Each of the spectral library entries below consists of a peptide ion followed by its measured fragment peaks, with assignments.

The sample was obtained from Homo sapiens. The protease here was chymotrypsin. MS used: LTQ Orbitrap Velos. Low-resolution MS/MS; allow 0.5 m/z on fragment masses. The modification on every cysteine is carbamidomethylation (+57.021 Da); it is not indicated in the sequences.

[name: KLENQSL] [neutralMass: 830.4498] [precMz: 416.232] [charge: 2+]
  129.01, int 110
  131.99, int 299 [y1]
  219.19, int 632 [y2]
  242.22, int 165
  285.29, int 123
  319.46, int 139
  328.15, int 308
  330.62, int 118
  333.19, int 200
  336.96, int 125
  341.90, int 616
  347.39, int 183
  349.97, int 262
  350.84, int 1171 [b6 2+]
  358.57, int 242
  359.41, int 392
  362.68, int 172
  370.31, int 114
  371.44, int 1573 [b3]
  372.47, int 162 [b3 13C]
  377.25, int 198
  377.90, int 248
  380.38, int 110
  381.38, int 148
  384.56, int 285
  389.69, int 270
  390.48, int 112
  392.12, int 201
  393.18, int 648
  393.94, int 137
  397.69, int 333
  398.50, int 2231
  399.42, int 389
  400.56, int 145
  401.19, int 202
  402.06, int 119
  403.88, int 257
  404.57, int 262
  405.51, int 117
  407.33, int 9999 [parent-H2O 2+]
  408.33, int 152
  409.64, int 876
  410.48, int 478
  461.25, int 1202 [y4]
  474.29, int 119
  482.46, int 191
  485.15, int 270 [b4]
  516.61, int 133
  523.14, int 114
  557.46, int 310
  558.43, int 153
  559.45, int 109
  590.28, int 225 [y5]
  596.45, int 124
  613.35, int 1427 [b5]
  618.35, int 265
  682.40, int 287 [b6-H2O]
  683.42, int 262
  698.50, int 204
  699.53, int 155
  700.46, int 2470 [b6]
  711.49, int 122
$$$$
Conf.: 0.99